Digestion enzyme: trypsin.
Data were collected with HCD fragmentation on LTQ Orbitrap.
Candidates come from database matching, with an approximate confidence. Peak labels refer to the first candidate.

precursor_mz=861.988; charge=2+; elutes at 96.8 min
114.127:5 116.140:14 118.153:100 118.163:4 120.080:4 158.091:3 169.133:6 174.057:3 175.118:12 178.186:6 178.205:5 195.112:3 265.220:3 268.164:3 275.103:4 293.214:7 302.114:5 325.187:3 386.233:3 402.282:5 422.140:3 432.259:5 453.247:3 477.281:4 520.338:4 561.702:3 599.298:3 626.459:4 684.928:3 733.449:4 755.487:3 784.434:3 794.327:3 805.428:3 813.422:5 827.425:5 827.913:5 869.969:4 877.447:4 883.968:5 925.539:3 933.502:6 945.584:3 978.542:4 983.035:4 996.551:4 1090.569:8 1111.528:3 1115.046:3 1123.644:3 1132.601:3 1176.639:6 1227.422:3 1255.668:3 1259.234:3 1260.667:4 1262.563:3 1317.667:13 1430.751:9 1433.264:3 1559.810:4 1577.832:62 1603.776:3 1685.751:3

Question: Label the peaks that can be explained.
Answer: 175.118 y1, 432.259 y4, 877.447 y8, 1090.569 y10, 1260.667 y12, 1317.667 y13, 1430.751 y14, 1577.832 y15, 293.214 b2, 520.338 b5, 158.091 y1-NH3, 1559.810 y15-H2O, 118.153 a1, 265.220 a2, 120.080 imm. F

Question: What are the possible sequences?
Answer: [Dimethyl:2H(4)]-LFIGGLNVQTSESGLR
Est. probability: 90%
Competing matches: none in contention

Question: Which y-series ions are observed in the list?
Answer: y1, y4, y8, y10, y12, y13, y14 and y15.